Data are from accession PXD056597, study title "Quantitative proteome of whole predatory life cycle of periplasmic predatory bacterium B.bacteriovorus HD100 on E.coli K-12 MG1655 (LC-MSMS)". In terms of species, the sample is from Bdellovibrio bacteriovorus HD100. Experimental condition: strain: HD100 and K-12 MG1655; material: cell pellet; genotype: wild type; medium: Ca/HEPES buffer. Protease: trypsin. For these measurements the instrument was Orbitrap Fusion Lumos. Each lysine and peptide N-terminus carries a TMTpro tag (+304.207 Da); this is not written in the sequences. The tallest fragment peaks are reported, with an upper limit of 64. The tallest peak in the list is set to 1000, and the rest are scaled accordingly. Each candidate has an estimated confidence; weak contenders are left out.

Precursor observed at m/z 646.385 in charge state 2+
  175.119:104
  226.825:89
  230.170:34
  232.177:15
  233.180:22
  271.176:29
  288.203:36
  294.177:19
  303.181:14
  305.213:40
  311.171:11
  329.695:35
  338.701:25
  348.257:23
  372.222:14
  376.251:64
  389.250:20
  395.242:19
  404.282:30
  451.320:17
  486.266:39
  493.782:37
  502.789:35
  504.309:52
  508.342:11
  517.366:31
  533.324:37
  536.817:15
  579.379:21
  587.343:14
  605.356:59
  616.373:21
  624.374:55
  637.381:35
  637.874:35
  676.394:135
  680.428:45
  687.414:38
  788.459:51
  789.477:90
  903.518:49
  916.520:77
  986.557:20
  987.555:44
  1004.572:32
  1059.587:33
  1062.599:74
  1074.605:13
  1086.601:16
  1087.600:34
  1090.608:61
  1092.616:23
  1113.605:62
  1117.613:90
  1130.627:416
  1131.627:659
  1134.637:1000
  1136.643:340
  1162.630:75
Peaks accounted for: 175.119 y1; 288.203 y2; 389.250 y3; 616.373 y5; 687.414 y6; 788.459 y7; 916.520 y8; 376.251 b1; 504.309 b2; 605.356 b3; 676.394 b4; 789.477 b5; 903.518 b6; 1004.572 b7; 271.176 y2-NH3; 372.222 y3-NH3; 486.266 y4-NH3; 587.343 b3-H2O; 986.557 b7-H2O; 348.257 a1; 637.381 parent-H2O++; 637.874 parent-NH3++; 305.213 whole tag
Interpretation: AQTALNTLR (prob. 0.99)
Mods: only the fixed ones
Molecular formula: C49[13C]7H99N15[15N]2O17
Calculated monoisotopic mass: 1290.7580 Da
Share of listed intensity explained: 23%
Cleavages seen: 8 of 8
Organism: Bdellovibrio bacteriovorus
Neutral mass: 1290.755 Da